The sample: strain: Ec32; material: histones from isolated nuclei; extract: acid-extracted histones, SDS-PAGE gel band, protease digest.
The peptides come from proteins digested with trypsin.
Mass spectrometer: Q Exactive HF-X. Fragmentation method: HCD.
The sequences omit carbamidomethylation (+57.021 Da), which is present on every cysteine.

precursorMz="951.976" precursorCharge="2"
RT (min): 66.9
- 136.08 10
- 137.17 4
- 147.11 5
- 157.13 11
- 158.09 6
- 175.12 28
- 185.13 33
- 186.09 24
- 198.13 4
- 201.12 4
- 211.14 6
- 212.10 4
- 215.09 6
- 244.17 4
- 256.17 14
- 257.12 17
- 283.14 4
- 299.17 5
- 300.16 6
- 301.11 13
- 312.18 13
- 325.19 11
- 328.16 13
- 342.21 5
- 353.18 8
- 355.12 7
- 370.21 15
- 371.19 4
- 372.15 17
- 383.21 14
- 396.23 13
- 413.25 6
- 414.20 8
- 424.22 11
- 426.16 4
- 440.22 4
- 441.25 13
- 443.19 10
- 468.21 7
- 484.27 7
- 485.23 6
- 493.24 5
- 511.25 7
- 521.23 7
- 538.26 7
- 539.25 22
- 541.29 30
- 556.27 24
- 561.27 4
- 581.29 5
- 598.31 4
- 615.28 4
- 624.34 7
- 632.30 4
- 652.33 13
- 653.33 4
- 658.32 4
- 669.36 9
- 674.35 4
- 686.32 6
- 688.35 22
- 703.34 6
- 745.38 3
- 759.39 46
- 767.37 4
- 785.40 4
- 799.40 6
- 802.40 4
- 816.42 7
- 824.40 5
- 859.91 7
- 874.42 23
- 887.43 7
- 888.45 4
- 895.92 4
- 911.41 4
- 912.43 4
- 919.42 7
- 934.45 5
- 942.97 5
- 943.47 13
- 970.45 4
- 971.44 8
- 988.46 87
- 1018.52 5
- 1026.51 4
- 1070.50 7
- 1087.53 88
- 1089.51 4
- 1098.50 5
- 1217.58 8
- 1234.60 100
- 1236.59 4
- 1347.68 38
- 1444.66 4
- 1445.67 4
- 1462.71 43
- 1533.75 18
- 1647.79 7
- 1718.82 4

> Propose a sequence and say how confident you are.
LAANADLFVNDAFGTAHR
Probability correct: 99%

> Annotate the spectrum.
a2 = 157.13, y1-NH3 = 158.09, y1 = 175.12, b2 = 185.13, int AN = 186.09, b3 = 256.17, int AAN = 257.12, int ADL = 300.16, int NAD = 301.11, y2 = 312.18, int AANA = 328.16, b4-NH3 = 353.18, b4 = 370.21, int ANAD = 372.15, y3 = 383.21, int NADL = 414.20, b5-NH3 = 424.22, b5 = 441.25, b6-H2O = 538.26, b6-NH3 = 539.25, y5 = 541.29, b6 = 556.27, b7-NH3 = 652.33, b7 = 669.36, y6 = 688.35, y7 = 759.39, y14++ = 767.37, b8-NH3 = 799.40, b8 = 816.42, y15++ = 824.40, y16++ = 859.91, y8 = 874.42, p-H2O++ = 942.97, p-NH3++ = 943.47, y9-H2O = 970.45, y9-NH3 = 971.44, y9 = 988.46, y10-NH3 = 1070.50, y10 = 1087.53, y11 = 1234.60, y12 = 1347.68, y13 = 1462.71, y14 = 1533.75, y15 = 1647.79, y16 = 1718.82

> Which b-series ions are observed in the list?
b2, b3, b4, b5, b6, b7 and b8.

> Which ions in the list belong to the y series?
y1, y2, y3, y5, y6, y7, y8, y9, y10, y11, y12, y13, y14, y15 and y16.

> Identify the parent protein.
Phosphoglycerate kinase (PGK, D8LEV5), residues 223 to 240.